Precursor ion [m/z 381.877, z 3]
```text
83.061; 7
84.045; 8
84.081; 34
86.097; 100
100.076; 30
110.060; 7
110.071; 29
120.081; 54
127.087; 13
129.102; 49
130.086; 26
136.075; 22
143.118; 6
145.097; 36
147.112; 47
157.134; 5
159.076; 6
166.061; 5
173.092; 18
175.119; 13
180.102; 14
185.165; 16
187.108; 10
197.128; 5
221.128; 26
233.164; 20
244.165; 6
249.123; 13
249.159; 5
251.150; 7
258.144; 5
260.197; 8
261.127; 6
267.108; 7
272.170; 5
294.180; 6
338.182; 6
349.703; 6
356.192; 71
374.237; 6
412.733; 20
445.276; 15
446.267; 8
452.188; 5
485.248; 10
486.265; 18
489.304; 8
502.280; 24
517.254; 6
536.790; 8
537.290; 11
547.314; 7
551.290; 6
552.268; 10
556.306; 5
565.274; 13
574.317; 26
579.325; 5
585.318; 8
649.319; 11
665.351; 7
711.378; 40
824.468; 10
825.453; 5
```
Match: ATFIHEAGGIK
ID confidence: very high
PTMs: none
Chemical formula: C52H82N14O15
Calculated mass: 1142.6084 Da
Explained intensity: 66%
Bond coverage: 9 of 10
Stretches of unproven order: none
Identified fragments:
```text
83.061; 7 (?)
84.045; 8 (imm. E-H2O)
84.081; 34 (imm. K-NH3)
86.097; 100 (imm. L/I)
100.076; 30 (?)
110.060; 7 (?)
110.071; 29 (imm. H)
120.081; 54 (imm. F)
127.087; 13 (?)
129.102; 49 (y1-H2O)
130.086; 26 (y1-NH3)
136.075; 22 (?)
143.118; 6 (?)
145.097; 36 (a2)
147.112; 47 (y1)
157.134; 5 (?)
159.076; 6 (?)
166.061; 5 (?)
173.092; 18 (b2)
175.119; 13 (?)
180.102; 14 (?)
185.165; 16 (?)
187.108; 10 (?)
197.128; 5 (?)
221.128; 26 (internal-TF-CO)
233.164; 20 (?)
244.165; 6 (?)
249.123; 13 (internal-TF)
249.159; 5 (?)
251.150; 7 (internal-IH)
258.144; 5 (?)
260.197; 8 (y2)
261.127; 6 (?)
267.108; 7 (internal-HE)
272.170; 5 (?)
294.180; 6 (?)
338.182; 6 (?)
349.703; 6 (?)
356.192; 71 (y7++)
374.237; 6 (y4)
412.733; 20 (y8++)
445.276; 15 (y5)
446.267; 8 (?)
452.188; 5 (?)
485.248; 10 (?)
486.265; 18 (y9++)
489.304; 8 (?)
502.280; 24 (?)
517.254; 6 (?)
536.790; 8 (y10++)
537.290; 11 (y10++ M+1)
547.314; 7 (?)
551.290; 6 (?)
552.268; 10 (?)
556.306; 5 (y6-H2O)
565.274; 13 (?)
574.317; 26 (y6)
579.325; 5 (?)
585.318; 8 (?)
649.319; 11 (?)
665.351; 7 (?)
711.378; 40 (y7)
824.468; 10 (y8)
825.453; 5 (?)
```

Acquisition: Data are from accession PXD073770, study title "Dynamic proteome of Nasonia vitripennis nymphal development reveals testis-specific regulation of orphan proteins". Sample: Nasonia vitripennis. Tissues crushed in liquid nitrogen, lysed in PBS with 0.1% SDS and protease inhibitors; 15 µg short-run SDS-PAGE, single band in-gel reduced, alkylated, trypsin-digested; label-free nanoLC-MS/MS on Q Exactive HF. Digestion enzyme: trypsin. Acquired on Q Exactive HF.